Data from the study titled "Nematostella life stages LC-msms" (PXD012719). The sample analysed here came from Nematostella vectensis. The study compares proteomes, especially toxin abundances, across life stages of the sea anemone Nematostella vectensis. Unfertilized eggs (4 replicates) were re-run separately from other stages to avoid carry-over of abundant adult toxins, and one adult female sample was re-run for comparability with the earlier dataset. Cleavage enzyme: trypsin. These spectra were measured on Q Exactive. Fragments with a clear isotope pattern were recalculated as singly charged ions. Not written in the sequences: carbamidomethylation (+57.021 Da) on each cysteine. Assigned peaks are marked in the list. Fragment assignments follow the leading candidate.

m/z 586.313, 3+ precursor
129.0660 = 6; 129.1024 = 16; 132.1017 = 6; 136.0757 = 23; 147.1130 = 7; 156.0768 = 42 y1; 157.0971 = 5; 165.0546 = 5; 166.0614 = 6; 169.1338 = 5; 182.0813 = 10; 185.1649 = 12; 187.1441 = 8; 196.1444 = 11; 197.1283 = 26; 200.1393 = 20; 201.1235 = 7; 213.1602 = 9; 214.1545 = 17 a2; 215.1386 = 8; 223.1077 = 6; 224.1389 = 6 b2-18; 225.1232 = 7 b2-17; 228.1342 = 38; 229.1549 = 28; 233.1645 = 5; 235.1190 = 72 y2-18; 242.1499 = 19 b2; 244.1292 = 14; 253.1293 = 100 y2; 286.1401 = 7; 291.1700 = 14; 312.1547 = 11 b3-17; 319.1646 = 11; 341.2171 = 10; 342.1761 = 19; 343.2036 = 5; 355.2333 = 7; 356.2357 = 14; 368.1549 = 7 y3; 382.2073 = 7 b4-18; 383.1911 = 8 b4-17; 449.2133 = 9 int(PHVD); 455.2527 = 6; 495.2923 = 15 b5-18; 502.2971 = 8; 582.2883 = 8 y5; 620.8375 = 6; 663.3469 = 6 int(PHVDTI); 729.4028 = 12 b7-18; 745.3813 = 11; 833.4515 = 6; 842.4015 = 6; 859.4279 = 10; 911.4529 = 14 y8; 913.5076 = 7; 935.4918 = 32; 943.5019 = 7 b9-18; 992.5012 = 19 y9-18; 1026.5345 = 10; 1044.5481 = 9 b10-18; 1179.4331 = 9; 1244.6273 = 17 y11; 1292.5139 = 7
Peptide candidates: {"QLSAIPHVDTITIDPH": "probable, 90%"}
Mods: none
Formula: C78H125N21O25
Monoisotopic mass: 1755.9155 Da
Explained intensity: 46%
Cleavages seen: 7 of 15
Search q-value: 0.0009
Specificity: one end was not made by the enzyme
Order not shown by the fragments: Q1-L2, S3-I5, P6-V8, D9-I11, T12-I13